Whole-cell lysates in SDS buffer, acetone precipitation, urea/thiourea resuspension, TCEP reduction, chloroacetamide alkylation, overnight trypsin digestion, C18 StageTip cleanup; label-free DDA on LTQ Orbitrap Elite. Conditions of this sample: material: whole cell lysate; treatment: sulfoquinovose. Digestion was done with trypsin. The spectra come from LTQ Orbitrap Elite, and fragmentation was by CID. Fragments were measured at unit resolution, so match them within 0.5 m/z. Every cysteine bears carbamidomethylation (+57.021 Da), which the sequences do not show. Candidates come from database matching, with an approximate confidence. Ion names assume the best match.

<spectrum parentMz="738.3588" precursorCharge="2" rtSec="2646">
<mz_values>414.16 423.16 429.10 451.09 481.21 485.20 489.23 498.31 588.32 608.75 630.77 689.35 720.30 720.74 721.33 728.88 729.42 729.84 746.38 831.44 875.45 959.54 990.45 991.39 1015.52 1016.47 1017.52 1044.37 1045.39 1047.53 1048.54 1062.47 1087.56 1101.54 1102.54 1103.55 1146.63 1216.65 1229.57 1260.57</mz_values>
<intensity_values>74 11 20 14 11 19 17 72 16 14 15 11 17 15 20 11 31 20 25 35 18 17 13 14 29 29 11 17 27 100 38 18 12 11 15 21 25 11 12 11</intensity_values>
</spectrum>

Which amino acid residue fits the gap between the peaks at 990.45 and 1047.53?
A difference of 57.08 is observed; it matches glycine (G), residue mass 57.02.

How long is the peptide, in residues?
The peptide has 15 residues.

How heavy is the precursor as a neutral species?
1474.703 Da, calculated as (m/z − 1.00728) × 2.

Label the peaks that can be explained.
414.16: y4; 485.20: y5 +A; 689.35: y7 +GF; 746.38: y8 +G; 875.45: y9 +E; 990.45: y10 +D; 1047.53: y11 +G; 1146.63: y12 +V; 1260.57: y13 +N; 630.77: y13²⁺; 429.10: b4; 991.39: b10; 1062.47: b11 +A; 1216.65: b13 +PG; 1044.37: b11-H2O; 1045.39: b11-NH3; 729.42: parent-H2O²⁺; 1048.54: y11 13C

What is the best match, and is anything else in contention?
{"NTNVGDEGGFAPGLK": 0.99}

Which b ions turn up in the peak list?
b4, b10, b11 and b13.